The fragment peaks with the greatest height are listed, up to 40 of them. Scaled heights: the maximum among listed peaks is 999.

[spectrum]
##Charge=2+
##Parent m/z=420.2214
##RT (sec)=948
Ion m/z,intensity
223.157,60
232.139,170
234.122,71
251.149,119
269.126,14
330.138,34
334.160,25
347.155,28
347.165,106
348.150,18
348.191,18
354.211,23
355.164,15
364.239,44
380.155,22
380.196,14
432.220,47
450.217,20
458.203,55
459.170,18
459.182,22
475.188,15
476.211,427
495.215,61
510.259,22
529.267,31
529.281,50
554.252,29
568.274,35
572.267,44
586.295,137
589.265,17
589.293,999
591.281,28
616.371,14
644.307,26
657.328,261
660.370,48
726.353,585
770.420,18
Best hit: IHIEDGR
Confidence: 0.99
Could also be: -
PTMs: none; Chemical formula: C35H58N12O12; Calculated mass: 838.4297 Da; Matched intensity: 71%; Cleavages seen: 5 of 6; Protein's organism: Caulobacter vibrioides; Precursor neutral mass: 838.428 Da; Order not shown by the fragments: G6-R7
Fragment assignments: 223.16 [a2]; 232.14 [y2]; 251.15 [b2]; 330.14 [y3-NH3]; 347.17 [y3]; 355.16 [y6-NH3++]; 364.24 [b3]; 380.20 [internal HIE]; 458.20 [y4-H2O]; 459.18 [y4-NH3]; 476.21 [y4]; 572.27 [y5-NH3]; 589.29 [y5]; 726.35 [y6]

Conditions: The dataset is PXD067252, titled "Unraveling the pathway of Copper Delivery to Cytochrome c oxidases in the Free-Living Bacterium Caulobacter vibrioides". Species of origin: Caulobacter vibrioides NA1000. Recorded for this sample: strain: NA1000; material: whole cells. Cleaved with trypsin. Data acquired on timsTOF Pro.